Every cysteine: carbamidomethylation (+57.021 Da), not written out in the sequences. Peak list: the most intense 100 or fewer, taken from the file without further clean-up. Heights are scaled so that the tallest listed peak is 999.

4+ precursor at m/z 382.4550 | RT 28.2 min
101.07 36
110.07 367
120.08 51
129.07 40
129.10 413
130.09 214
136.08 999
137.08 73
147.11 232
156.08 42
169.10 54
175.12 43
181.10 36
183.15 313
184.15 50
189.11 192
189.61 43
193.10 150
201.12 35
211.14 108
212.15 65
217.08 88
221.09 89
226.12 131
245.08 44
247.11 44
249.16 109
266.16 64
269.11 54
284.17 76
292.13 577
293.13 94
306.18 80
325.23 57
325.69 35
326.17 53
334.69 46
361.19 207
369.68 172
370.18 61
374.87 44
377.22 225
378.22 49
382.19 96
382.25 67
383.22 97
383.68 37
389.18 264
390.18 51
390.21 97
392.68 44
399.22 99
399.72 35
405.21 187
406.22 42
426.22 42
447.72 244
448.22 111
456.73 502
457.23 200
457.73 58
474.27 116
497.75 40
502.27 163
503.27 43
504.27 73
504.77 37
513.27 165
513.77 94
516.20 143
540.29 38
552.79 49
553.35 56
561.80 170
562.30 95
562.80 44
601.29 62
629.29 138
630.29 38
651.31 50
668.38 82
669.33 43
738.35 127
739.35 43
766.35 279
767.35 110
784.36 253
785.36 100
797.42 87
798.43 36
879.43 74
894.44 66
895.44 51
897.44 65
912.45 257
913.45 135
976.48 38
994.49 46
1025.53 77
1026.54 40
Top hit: AGYIPIDEDRLHK, 99%
Modified residues: none
Chemical formula: C68H107N19O21
Mass error: +1.3 ppm
Explained intensity: 68%
Bonds covered: 10 of 12
Taxon: Homo sapiens
Precursor neutral mass: 1525.791 Da
Order not shown by the fragments: A1-G2, R10-L11
Peak labels:
ion	m/z
immonium Y	136.08
b3	292.13
y7 2+	456.73
y1-H2O	129.10
immonium H	110.07
internal-IP-CO	183.15
y7	912.45
y7-H2O 2+	447.72
y1	147.11
a4	377.22
y1-NH3	130.09
y7 2+ isotope	457.23
b4	405.21
y9 2+	561.80
y8 2+	513.27
b5	502.27
internal-GY-CO	193.10
internal-DEDR	516.20
y7 isotope	913.45
a5	474.27
y7-H2O 2+ isotope	448.22
internal-IP	211.14
y6 2+	399.22
y6-H2O 2+	390.21
y9 2+ isotope	562.30
b3 isotope	293.13
y8 2+ isotope	513.77
internal-GY	221.09
internal-DE-CO	217.08
y6	797.42
y5	668.38
y8	1025.53
y2	284.17
immonium Y isotope	137.08
y8-H2O 2+	504.27
y7-H2O	894.44
y2-H2O	266.16
y7 2+ 2nd isotope	457.73
y4	553.35
internal-PID	326.17
internal-IP-CO isotope	184.15
a4 isotope	378.22
y9-H2O 2+	552.79
y5 2+	334.69
y9 3+	374.87
internal-DE	245.08
y9 2+ 2nd isotope	562.80
b5 isotope	503.27
b4 isotope	406.22
b2	129.07
y8 isotope	1026.54
y8-H2O 2+ isotope	504.77
y6 isotope	798.43
a2	101.07
y5-H2O 2+	325.69
y6 2+ isotope	399.72

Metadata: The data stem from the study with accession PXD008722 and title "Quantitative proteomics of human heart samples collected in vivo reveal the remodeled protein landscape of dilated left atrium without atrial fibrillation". The sample derives from Homo sapiens. The sample: material: right atrium biopsy; clinical group: mitral valve regurgitation; fraction: 4. Cleaved with trypsin. Instrument used: Q Exactive. Fragmentation used: HCD.